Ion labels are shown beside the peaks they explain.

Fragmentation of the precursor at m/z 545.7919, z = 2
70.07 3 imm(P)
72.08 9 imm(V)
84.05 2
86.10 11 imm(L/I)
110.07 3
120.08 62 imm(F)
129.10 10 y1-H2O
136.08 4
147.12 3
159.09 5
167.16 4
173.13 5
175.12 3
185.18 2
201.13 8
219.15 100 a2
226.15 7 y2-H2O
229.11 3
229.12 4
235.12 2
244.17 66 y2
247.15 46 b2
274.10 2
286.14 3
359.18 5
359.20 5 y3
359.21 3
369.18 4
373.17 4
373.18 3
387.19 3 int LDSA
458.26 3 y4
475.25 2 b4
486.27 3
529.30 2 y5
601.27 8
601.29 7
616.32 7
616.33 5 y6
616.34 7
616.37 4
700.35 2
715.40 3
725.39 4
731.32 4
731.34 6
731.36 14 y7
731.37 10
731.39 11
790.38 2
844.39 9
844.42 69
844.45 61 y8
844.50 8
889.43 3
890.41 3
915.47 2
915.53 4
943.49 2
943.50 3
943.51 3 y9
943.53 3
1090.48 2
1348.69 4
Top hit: FVLDSAVDPK
Confidence in the match: secure, 99%
Next best: none close
Mods: none
Precursor mass error: -1.3 ppm
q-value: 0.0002
Taxon: Streptomyces globisporus
Order not shown by the fragments: P9-K10

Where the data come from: The analysed material came from Streptomyces globisporus. Sample details: material: mycelium; setting: rhizosphere isolate of wild medicinal plants; medium: ISP-4 broth; time: 3 days growth; extract: intracellular proteins, tryptic digest. The digest was prepared with trypsin. Recorded on TripleTOF 5600.